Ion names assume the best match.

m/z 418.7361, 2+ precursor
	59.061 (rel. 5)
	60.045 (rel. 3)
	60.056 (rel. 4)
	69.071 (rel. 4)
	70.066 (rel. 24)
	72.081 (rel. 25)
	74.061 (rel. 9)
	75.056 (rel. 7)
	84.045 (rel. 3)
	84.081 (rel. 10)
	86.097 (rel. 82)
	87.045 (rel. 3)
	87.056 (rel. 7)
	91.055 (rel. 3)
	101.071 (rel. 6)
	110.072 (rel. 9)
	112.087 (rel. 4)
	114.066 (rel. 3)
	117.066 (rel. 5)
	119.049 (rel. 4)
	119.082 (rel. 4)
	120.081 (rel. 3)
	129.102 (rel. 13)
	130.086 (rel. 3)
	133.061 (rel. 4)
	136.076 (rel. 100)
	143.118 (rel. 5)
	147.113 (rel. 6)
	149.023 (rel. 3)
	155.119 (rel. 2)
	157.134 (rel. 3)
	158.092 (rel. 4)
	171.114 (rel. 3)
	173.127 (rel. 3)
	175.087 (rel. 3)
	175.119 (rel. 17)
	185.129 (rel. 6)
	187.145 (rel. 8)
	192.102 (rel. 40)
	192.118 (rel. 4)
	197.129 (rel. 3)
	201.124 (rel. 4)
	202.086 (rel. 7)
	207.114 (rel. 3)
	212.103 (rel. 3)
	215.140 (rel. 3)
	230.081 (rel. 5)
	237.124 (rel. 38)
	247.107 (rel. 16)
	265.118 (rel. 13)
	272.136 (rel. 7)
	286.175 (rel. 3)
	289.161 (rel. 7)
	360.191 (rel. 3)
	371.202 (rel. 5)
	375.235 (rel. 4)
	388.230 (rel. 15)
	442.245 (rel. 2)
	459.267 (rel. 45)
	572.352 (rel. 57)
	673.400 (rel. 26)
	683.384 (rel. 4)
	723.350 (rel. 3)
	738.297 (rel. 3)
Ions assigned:
- y1, 175.119
- y2, 289.161
- y3, 388.230
- y4, 459.267
- y5, 572.352
- y6, 673.400
- b2, 265.118
- y1-NH3, 158.092
- y2-NH3, 272.136
- y3-NH3, 371.202
- y4-NH3, 442.245
- b2-H2O, 247.107
- b3-H2O, 360.191
- a2, 237.124
- internal-AV-CO, 143.118
- internal-LA-CO, 157.134
- internal-AV, 171.114
- internal-LA, 185.129
- internal-TL-CO, 187.145
- internal-TL-H2O, 197.129
- internal-TL, 215.140
- internal-TLA, 286.175
- imm(V), 72.081
- imm(T), 74.061
- imm(L/I), 86.097
- imm(N), 87.056
- imm(R-NH3), 112.087
- imm(Y), 136.076
Leading candidate: YTLAVNR
ID confidence: high
Modifications: none
Chemical formula: C37H61N11O11
Bonds covered: 6 of 6
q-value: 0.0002
Taxon: Anaerostipes caccae
Precursor neutral mass: 835.458 Da
Order not shown by the fragments: none

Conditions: Species in the dataset: Anaerostipes caccae and Pseudoramibacter alactolyticus. The sample: material: cells; time: mid-exponential phase. Enzymatic digestion was performed using trypsin. Instrument: Q Exactive, HCD.